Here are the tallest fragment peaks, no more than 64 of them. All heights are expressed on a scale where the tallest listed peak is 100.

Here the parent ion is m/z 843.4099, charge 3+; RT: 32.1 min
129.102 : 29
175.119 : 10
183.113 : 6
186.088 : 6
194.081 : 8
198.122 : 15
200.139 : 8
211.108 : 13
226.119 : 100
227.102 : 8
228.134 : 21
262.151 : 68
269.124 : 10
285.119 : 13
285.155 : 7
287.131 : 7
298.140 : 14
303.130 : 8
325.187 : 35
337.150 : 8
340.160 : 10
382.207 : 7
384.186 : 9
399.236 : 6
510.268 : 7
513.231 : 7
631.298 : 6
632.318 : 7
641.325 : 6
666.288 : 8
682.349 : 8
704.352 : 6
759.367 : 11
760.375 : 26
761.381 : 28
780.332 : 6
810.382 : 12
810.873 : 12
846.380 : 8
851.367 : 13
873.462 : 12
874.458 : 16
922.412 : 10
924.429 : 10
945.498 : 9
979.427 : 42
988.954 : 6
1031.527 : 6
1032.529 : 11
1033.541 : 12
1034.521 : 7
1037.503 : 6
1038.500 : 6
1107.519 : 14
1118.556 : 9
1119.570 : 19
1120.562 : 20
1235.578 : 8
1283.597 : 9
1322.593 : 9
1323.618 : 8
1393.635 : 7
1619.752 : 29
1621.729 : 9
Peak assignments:
mz,ion
175.119,y1 +R
262.151,y2 +S
666.288,y6
780.332,y7 +N
851.367,y8 +A
922.412,y9 +A
979.427,y10 +G
1107.519,y11 +K
1235.578,y13 +GA
1393.635,y15 +AS
1619.752,y17 +PE
810.382,y17++
988.954,y21++
1038.500,y22++ +V
228.134,b2 +VQ
325.187,b3 +P
211.108,b2-NH3
1118.556,b11-NH3
200.139,a2
285.155,int. QVG
298.140,int. APE
382.207,int. PQVG
510.268,int. PQVGQ
513.231,int. PEASGA
Possible peptides:
1. VQPQVGQTAPEASGAKGAANASMDSR | high
Modified residues: none
Precursor mass error: -0.3 ppm
Share of listed intensity explained: 41%
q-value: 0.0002
Residues the ladder does not order: V1-Q2, G6-A9, P10-E11, A12-S13, G14-A15, A21-D24

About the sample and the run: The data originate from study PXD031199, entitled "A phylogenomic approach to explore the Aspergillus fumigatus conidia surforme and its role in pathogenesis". Conditions of this sample: material: conidial surface peptides (trypsin shaving); medium: potato dextrose agar. Digestion: trypsin. The peptides were measured on Q Exactive HF.